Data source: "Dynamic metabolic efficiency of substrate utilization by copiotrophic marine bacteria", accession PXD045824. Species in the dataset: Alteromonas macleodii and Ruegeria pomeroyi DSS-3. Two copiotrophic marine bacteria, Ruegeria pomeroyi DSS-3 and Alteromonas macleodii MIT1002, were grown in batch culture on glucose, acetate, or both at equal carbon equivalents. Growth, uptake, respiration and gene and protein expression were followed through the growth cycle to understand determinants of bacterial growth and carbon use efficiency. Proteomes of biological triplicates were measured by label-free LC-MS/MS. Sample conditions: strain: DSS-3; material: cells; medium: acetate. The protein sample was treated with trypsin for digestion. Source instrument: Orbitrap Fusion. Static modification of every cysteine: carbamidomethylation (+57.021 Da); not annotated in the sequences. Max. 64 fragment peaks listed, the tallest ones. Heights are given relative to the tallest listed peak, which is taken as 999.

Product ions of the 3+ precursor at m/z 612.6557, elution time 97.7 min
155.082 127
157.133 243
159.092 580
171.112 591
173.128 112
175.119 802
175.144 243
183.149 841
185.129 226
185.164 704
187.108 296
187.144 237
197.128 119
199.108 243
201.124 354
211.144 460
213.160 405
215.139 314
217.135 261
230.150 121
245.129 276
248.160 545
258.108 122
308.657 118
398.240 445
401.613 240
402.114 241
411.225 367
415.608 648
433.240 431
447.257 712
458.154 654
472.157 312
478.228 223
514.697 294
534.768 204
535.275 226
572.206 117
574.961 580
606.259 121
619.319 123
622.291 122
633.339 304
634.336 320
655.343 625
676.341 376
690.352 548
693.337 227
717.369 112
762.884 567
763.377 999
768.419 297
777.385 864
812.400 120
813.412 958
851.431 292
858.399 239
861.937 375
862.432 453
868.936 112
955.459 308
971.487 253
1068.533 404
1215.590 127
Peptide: LPTQELRDDIPFYTK 99%
Mods: none | Formula: C84H130N20O26 | Theoretical neutral mass: 1834.9465 Da | Error: -0.7 ppm | Bonds covered: 8 of 14 | Observed mass: 1834.945 Da | Stretches of unproven order: Q4-E5, L6-D9, P11-F12, T14-K15
Identified fragments: 183.149: a2; 211.144: b2; 230.150: y2-H2O; 248.160: y2; 411.225: y3; 534.768: b9++; 574.961: y14+++; 634.336: y10++; 655.343: y5; 690.352: y11-NH3++; 762.884: y12++; 813.412: y13++; 861.937: y14++; 862.432: y14++ iso1; 1068.533: b9